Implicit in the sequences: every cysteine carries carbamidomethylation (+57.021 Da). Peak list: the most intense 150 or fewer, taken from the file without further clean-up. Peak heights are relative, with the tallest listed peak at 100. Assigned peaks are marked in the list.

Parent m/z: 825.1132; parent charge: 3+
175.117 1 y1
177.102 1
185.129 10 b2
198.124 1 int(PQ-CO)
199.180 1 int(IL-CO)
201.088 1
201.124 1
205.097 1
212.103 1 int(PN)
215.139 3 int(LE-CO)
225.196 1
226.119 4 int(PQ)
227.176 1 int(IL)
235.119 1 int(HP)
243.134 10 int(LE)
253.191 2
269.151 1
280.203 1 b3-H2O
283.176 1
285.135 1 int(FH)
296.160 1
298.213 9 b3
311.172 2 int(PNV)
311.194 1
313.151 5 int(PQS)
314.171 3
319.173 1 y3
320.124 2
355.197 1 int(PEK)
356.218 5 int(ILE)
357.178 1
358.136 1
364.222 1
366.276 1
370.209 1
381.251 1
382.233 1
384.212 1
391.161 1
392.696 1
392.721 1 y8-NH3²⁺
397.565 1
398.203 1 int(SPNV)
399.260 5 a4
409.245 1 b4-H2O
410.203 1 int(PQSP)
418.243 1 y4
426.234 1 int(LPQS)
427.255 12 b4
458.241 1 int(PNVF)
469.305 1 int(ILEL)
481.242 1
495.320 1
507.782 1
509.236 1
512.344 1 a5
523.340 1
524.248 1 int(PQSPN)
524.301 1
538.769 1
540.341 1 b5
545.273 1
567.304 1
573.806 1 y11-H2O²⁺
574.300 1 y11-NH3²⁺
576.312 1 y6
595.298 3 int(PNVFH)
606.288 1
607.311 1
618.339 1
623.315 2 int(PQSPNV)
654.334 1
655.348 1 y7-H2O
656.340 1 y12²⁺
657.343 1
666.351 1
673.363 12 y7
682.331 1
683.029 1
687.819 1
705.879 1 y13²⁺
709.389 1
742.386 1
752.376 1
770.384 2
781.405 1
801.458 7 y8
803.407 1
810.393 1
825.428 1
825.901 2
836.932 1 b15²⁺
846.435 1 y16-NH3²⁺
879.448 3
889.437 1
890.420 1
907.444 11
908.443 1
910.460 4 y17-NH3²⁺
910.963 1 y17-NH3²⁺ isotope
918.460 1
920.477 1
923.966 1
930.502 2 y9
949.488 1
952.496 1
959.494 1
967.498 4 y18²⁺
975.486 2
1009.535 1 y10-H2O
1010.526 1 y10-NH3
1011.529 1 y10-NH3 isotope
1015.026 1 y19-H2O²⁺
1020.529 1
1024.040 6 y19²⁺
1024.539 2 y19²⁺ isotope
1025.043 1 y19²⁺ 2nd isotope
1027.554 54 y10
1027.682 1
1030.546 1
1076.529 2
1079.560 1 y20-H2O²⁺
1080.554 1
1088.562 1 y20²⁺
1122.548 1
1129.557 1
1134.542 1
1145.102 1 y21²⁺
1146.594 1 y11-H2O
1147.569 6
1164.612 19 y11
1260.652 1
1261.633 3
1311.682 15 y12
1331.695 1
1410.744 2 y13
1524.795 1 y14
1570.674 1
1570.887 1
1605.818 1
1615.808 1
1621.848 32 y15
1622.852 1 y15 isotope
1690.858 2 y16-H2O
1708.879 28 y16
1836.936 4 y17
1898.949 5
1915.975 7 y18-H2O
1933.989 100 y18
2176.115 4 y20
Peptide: AILELPQSPNVFHPEKPSAVGSR - almost certain
Molecular formula: C111H177N31O33
Calculated monoisotopic mass: 2472.3125 Da
Explained intensity: 83%
Cleavages seen: 19 of 22
From protein: Cytoplasmic filament protein A (cfpA, Q9RR47)
Protein positions: 2-24
Precursor neutral mass: 2472.318 Da

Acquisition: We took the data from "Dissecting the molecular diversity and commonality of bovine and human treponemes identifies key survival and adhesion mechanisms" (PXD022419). Experimental condition: organism: Treponema phagedenis; material: cell pellet. Digestion enzyme: trypsin. Acquired on Q Exactive.